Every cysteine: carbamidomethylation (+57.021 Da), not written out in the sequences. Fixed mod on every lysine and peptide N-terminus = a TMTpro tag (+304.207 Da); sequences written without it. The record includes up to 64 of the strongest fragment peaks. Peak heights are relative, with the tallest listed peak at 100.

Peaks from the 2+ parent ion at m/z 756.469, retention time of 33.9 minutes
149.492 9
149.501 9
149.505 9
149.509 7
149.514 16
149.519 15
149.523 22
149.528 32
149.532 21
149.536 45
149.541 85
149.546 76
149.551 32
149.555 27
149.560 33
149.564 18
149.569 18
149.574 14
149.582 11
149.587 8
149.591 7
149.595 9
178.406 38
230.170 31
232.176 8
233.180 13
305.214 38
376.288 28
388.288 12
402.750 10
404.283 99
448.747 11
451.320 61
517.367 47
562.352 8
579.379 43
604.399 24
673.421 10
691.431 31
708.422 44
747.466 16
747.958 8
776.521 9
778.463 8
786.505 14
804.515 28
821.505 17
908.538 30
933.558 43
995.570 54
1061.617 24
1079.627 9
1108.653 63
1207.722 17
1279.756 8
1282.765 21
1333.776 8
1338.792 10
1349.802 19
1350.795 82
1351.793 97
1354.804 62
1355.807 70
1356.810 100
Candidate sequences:
#1 VISSIEQK, probability 0.55
#2 VLSSIEQK, probability 0.40
Observed mass: 1510.923 Da
Peak identities for the leading candidate: 451.320 y1 | 579.379 y2 | 708.422 y3 | 821.505 y4 | 908.538 y5 | 995.570 y6 | 1108.653 y7 | 404.283 b1 | 517.367 b2 | 604.399 b3 | 691.431 b4 | 804.515 b5 | 933.558 b6 | 1061.617 b7 | 562.352 y2-17 | 673.421 b4-18 | 786.505 b5-18 | 376.288 a1 | 776.521 a5 | 747.466 prec-18^2 | 747.958 prec-17^2 | 305.214 intact tag

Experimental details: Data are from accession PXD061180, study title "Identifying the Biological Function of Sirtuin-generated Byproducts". Sample organism: Homo sapiens. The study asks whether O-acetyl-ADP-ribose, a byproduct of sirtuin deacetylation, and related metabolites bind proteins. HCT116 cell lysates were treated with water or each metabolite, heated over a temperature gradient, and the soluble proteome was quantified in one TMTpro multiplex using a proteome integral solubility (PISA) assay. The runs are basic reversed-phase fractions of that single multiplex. Experimental condition: strain: HCT116; material: cell lysate; extract: soluble fraction after 48-58 °C heat gradient; multiplexed treatments: water control, O-acetyl-ADP-ribose, ADP-ribose, nicotinamide, NAD, AMP (1 mM each). Digested with trypsin. Tandem mass spectra were obtained on Orbitrap Fusion Lumos by means of HCD fragmentation.